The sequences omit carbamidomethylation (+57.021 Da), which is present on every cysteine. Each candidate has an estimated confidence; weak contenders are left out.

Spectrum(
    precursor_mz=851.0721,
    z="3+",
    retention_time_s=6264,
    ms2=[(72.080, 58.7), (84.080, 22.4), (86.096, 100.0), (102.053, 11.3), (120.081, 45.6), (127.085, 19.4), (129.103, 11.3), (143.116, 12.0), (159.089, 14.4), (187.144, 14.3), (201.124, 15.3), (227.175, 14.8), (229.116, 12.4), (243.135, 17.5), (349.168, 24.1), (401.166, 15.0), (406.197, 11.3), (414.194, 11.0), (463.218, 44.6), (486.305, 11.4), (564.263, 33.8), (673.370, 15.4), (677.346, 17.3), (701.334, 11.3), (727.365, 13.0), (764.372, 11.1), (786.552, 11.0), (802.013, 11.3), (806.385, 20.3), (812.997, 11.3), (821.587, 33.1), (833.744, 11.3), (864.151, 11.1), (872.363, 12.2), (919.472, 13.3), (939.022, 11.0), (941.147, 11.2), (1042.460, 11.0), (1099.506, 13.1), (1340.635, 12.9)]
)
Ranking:
  DLGDEVDGAAVGIDGFTLELTGGSDK | 90%
Molecular formula: C108H171N27O44
Monoisotopic mass: 2550.1973 Da
Mass error: -1.1 ppm
Explained intensity: 65%
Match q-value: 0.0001
Protein: Small ribosomal subunit protein eS6 (rps6E, I3R5R7)
Protein positions: 33-58
Observed mass: 2550.194 Da
Stretches of unproven order: D1-L2, G3-D4, E5-A9, A10-V11, I13-T17, S24-K26
Ions assigned:
72.080: imm(V)
84.080: imm(K-NH3)
86.096: imm(L/I)
102.053: imm(E)
120.081: imm(F)
129.103: y1-H2O
201.124: a2
229.116: b2
243.135: internal-LE
349.168: y3
401.166: b4
406.197: y4
463.218: y5
564.263: y6
677.346: y7
806.385: y8
872.363: b9
919.472: y9
1042.460: b11
1099.506: b12

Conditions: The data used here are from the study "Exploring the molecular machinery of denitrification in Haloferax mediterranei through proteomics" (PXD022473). The sample comes from Haloferax mediterranei ATCC 33500. Recorded for this sample: strain: R-4 (ATCC 33500); material: membrane fraction (detergent micelles); genotype: wild type; treatment: anaerobic with 50 mM nitrate (denitrifying); time: 6 days anaerobic incubation; medium: 20% salt water with 0.5% yeast extract; extract: Triton X-100 solubilised membrane proteins; method: reversed-phase peptide LC, positive ESI QTOF, Auto MS/MS. Protein cleavage by trypsin. Ions fragmented via CID.